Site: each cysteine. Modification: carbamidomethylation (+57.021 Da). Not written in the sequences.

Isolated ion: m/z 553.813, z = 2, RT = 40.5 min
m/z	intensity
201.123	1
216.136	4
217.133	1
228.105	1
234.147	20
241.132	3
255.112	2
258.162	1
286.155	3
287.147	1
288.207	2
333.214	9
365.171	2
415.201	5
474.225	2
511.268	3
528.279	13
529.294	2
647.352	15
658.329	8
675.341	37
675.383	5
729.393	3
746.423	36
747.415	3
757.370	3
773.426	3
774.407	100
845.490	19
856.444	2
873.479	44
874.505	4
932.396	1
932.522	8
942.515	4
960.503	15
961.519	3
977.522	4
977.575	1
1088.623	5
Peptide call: REELFVVSK (prob. 99%)
PTMs: none
Elemental formula: C50H83N13O15
Intensity explained: 85%
Bond coverage: 7 of 8
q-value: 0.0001
Neutral mass: 1105.611 Da
Order taken from the database: R1-E2
Fragment assignments:
- 216.136: y(2)-H2O
- 234.147: y(2)
- 286.155: b(2)
- 333.214: y(3)
- 415.201: b(3)
- 528.279: b(4)
- 647.352: a(5)
- 658.329: b(5)-NH3
- 675.341: b(5)
- 746.423: a(6)
- 774.407: b(6)
- 845.490: a(7)
- 856.444: b(7)-NH3
- 873.479: b(7)
- 932.522: y(8)-H2O
- 942.515: b(8)-H2O
- 960.503: b(8)

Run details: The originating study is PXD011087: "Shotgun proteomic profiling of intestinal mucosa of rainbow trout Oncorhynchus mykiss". The sample analysed here came from Oncorhynchus mykiss. Sample conditions: material: posterior intestinal mucosa; treatment: Yersinia ruckeri biotype 1 (CSF007-82) bath exposure; time: 3 days post exposure; extract: FASP tryptic digest. The proteins had been digested by trypsin. Spectra were acquired on TripleTOF 5600.